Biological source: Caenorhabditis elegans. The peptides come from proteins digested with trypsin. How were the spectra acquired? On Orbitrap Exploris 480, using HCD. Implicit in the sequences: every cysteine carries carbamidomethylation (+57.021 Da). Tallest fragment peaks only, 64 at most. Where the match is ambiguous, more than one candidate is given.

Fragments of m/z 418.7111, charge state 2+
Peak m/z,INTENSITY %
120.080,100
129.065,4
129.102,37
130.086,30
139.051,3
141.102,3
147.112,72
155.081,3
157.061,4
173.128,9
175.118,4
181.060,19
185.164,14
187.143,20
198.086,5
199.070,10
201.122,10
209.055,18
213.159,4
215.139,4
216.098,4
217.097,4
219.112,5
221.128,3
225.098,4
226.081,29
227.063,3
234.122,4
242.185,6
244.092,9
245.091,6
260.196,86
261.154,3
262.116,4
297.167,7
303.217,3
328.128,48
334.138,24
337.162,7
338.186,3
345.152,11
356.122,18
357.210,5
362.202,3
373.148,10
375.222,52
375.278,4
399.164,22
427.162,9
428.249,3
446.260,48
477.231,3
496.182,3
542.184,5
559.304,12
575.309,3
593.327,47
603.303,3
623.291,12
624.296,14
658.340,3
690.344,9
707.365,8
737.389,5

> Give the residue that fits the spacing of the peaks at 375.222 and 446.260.
Observed 71.038, residue mass 71.037, matched to alanine (A).

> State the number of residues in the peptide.
7 residues long.

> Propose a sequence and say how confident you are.
ENFADLK (prob. 99%)

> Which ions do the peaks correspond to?
120.080 is immonium F, 129.102 is y1-H2O, 130.086 is y1-NH3, 147.112 is y1, 216.098 is a2, 219.112 is internal-FA, 226.081 is b2-H2O, 227.063 is b2-NH3, 234.122 is internal-NF-CO, 242.185 is y2-H2O, 244.092 is b2, 260.196 is y2, 262.116 is internal-NF, 297.167 is y5++, 334.138 is internal-FAD, 357.210 is y3-H2O, 373.148 is b3-H2O, 375.222 is y3, 428.249 is y4-H2O, 446.260 is y4, 593.327 is y5, 690.344 is y6-NH3, 707.365 is y6

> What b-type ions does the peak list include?
b2.